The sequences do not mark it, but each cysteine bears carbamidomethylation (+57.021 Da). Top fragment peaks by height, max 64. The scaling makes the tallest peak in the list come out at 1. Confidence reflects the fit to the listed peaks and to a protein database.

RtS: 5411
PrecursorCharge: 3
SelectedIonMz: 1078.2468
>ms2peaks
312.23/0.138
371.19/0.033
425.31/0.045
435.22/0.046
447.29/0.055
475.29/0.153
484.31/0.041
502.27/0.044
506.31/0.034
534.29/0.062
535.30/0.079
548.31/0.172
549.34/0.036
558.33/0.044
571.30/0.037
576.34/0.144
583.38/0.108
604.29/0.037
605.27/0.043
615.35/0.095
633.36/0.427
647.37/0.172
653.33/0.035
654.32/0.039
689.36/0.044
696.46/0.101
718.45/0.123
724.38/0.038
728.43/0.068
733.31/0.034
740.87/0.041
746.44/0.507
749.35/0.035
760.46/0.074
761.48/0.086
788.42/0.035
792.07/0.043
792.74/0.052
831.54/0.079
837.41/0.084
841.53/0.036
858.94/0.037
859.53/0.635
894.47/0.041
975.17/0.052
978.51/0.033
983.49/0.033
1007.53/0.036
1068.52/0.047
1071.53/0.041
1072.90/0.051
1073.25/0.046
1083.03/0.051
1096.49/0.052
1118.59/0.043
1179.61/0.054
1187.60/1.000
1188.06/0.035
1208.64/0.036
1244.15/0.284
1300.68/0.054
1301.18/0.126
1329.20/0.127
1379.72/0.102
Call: IVVYTGIIPIAKNEAGLATVLGHEMAHATSR
Certainty: 0.90
Mods: none
Molecular formula: C144H238N40O42S
Error: -7.8 ppm
Bonds covered: 10 of 30
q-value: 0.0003
Annotation: 312.23 b(3); 371.19 internal EAGL; 447.29 a(4); 475.29 b(4); 558.33 b(5)-H2O; 571.30 y(5); 576.34 b(5); 615.35 b(6)-H2O; 633.36 b(6); 718.45 a(7); 728.43 b(7)-H2O; 740.87 y(14)++; 746.44 b(7); 831.54 a(8); 841.53 b(8)-H2O; 859.53 b(8); 1007.53 y(29)+++; 1096.49 y(10); 1187.60 y(23)++; 1244.15 y(24)++; 1329.20 y(26)++; 1379.72 y(27)++

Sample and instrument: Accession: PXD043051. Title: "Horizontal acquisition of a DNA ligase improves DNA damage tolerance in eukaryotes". Sample from Adineta vaga. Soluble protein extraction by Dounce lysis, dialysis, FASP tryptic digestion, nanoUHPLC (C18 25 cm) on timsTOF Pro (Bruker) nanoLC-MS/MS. Experimental condition: material: whole animal soluble protein extract. Cleavage enzyme: trypsin. Source instrument: timsTOF Pro.